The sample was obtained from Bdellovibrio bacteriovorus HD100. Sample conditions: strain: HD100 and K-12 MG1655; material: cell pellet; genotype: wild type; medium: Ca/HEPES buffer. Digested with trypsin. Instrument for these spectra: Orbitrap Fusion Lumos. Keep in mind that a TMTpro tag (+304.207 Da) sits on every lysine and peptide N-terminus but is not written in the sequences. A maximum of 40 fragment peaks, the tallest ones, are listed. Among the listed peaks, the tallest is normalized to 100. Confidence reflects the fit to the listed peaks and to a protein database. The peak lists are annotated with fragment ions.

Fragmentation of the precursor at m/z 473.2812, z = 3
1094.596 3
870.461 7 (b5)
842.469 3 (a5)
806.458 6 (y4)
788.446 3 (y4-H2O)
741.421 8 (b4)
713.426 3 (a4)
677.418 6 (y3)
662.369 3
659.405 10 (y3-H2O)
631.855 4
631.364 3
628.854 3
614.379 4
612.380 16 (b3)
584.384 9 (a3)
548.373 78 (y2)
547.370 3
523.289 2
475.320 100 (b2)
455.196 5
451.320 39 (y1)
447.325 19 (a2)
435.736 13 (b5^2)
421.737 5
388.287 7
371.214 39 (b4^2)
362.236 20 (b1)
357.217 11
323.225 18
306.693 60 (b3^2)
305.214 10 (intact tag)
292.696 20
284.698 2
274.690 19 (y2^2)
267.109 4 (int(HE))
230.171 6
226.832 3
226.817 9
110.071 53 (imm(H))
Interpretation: GLHEEPK - confident, 99%
Elemental formula: C51[13C]14H106N12[15N]4O18; Theoretical neutral mass: 1416.8222 Da; Bond coverage: 6 of 6; Protein: Methionine aminopeptidase (map, Q6MQ36); Location: 173-179; Order taken from the database: none